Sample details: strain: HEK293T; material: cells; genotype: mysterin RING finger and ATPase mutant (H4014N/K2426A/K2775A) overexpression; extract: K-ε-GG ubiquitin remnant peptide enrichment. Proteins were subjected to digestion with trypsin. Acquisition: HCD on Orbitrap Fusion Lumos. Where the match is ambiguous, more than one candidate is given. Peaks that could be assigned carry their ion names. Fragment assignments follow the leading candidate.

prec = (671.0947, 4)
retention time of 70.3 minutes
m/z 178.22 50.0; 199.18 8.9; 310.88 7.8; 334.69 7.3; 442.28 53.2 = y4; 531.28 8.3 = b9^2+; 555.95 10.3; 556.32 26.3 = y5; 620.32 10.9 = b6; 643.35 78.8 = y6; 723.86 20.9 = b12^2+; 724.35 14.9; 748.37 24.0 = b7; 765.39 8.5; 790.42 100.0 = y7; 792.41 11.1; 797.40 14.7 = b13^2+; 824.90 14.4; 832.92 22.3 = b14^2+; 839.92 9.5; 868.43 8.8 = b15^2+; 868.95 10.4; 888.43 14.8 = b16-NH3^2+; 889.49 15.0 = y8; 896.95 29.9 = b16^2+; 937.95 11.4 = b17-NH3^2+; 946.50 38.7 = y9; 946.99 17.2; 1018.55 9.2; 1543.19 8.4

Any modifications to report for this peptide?
Yes. Reportable: a diglycine remnant of ubiquitin on K8.

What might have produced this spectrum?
{"RTGASFQK[GG]AQQEFAAGVFSNPAVR": 0.99}